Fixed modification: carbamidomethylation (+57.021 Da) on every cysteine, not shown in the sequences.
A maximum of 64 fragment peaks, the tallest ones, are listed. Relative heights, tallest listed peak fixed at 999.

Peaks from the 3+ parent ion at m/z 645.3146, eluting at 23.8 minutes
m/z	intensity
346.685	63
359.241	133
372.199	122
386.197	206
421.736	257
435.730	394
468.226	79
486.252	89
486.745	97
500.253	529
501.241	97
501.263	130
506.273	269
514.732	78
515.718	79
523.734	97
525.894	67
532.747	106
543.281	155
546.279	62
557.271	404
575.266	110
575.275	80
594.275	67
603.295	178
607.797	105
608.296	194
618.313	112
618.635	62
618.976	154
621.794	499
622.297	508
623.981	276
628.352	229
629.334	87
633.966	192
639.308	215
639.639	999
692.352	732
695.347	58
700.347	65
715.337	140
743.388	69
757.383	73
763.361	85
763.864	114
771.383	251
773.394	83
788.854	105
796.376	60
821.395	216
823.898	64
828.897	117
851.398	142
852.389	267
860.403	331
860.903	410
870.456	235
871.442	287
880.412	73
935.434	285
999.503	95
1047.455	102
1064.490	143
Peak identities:
| m/z | ion |
|---|---|
| 346.685 | y5²⁺ |
| 359.241 | y3 |
| 386.197 | b8²⁺ |
| 435.730 | b9²⁺ |
| 468.226 | y7²⁺ |
| 500.253 | b10²⁺ |
| 506.273 | y4 |
| 523.734 | y8-H2O²⁺ |
| 532.747 | y8²⁺ |
| 546.279 | b5 |
| 557.271 | b11²⁺ |
| 603.295 | b6 |
| 621.794 | b12²⁺ |
| 622.297 | b12²⁺ iso1 |
| 623.981 | precursor-CH4SO³⁺ |
| 628.352 | y5-CH4SO |
| 639.308 | precursor-H2O³⁺ |
| 639.639 | precursor-NH3³⁺ |
| 692.352 | y5 |
| 700.347 | b7 |
| 743.388 | a8 |
| 763.361 | y13²⁺ |
| 763.864 | y13²⁺ iso1 |
| 771.383 | b8 |
| 821.395 | y6 |
| 851.398 | y15-H2O²⁺ |
| 860.403 | y15²⁺ |
| 860.903 | y15²⁺ iso1 |
| 870.456 | b9 |
| 871.442 | y7-CH4SO |
| 880.412 | b16²⁺ |
| 935.434 | y7 |
| 999.503 | b10 |
| 1047.455 | y8-NH3 |
| 1064.490 | y8 |
Potential peptides:
1. TIGHHGPAVENEWM(ox)ALR | almost certain, 99%
Elemental formula: C84H128N26O25S
Calculated monoisotopic mass: 1932.9265 Da
Bond coverage: 13 of 16
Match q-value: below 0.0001
Neutral mass: 1932.922 Da
Residues the ladder does not order: T1-I2, G3-H4, A15-L16

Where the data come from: Sample source (organism): Flavobacterium sp. F52. Experimental condition: strain: DSM2064 (UW101); material: whole cells; medium: minimal A medium with xyloglucan. For digestion, trypsin was used. Instrument used: Orbitrap Fusion.